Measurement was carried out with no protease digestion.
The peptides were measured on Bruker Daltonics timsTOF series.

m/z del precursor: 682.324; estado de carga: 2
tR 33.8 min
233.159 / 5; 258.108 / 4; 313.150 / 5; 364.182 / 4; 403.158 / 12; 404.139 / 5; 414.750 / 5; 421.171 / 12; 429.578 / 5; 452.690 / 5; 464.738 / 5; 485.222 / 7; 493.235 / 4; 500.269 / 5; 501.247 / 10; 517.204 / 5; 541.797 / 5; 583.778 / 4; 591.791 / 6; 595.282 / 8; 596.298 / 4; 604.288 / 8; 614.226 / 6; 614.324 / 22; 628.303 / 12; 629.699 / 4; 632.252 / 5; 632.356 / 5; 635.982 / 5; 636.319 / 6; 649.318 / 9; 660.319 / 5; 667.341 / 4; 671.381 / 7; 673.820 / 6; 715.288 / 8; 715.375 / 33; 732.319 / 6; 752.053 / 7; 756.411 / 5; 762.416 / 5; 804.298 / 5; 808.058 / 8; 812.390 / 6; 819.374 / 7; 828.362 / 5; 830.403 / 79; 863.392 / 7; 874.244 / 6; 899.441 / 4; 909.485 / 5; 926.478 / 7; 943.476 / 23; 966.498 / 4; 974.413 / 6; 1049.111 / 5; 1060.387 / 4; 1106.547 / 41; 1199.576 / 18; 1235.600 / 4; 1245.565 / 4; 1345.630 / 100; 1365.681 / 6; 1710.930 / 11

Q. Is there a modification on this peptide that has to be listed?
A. Modifications to report: none.

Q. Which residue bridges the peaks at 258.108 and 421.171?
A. It works out to 163.063, which fits tyrosine (Y) (residue mass 163.063).

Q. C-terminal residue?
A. Tyrosine, written Y.

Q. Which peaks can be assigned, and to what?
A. 501.247 y3 +YRY, 614.324 y4 +L, 715.375 y5 +T, 830.403 y6 +D, 943.476 y7 +L, 1106.547 y8 +Y, 1235.600 y9 +E, 258.108 b2 +QE, 421.171 b3 +Y, 591.791 b9++, 812.390 y6-H2O, 403.158 b3-H2O, 404.139 b3-NH3, 632.252 b5-NH3, 732.319 b6-H2O, 673.820 precursor-NH3++, 493.235 YLDT internal

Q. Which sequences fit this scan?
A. QEYLDTLYRY
Estimated confidence: 99%
Alternative assignments: none close

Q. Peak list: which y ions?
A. y3, y4, y5, y6, y7, y8 and y9.

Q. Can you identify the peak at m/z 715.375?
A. The annotation at m/z 715.375 is y5, which stands for the last 5 residues (TLYRY), charge 1+.

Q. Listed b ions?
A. b2, b3 and b9.

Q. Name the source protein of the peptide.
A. Eukaryotic translation initiation factor 3 subunit E (EIF3E, P60228), residues 125 to 134.